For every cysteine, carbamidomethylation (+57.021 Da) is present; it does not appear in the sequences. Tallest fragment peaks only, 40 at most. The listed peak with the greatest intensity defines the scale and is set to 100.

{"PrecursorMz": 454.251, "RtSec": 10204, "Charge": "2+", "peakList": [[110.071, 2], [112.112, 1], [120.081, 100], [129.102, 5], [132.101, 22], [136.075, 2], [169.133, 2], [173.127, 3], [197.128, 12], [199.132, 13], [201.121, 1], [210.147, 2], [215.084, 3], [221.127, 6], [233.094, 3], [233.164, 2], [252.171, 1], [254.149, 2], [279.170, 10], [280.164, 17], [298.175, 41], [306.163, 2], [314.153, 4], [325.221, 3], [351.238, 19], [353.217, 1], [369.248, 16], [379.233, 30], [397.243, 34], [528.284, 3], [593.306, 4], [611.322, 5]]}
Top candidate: [Delta:H(2)C(2)]-IGTVMTFL
Estimated probability: 90%
Modified residues: an acetaldehyde adduct on the N-terminus | Share of listed intensity explained: 82% | Organism: Homo sapiens | Measured neutral mass: 906.487 Da | Residues whose order the peaks leave open: I1-G2
Peak identities: a1 (112.11); Imm-F (120.08); y1 (132.10); a2 (169.13); int. TV-CO (173.13); b2 (197.13); int. TV (201.12); int. MT-H2O (215.08); int. MT (233.09); y2 (279.17); b3-H2O (280.16); b3 (298.18); a4 (369.25); b4-H2O (379.23); b4 (397.24); b5 (528.28); b6-H2O (611.32)

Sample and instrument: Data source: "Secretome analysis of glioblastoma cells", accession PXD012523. The sample comes from Homo sapiens. Sample conditions: strain: LN308 glioblastoma cell line; material: conditioned medium (secretome); medium: serum-free DMEM; extract: ethanol-precipitated proteins, tryptic digest. Proteins were cut into peptides with trypsin. Mass spectrometer used: Q Exactive.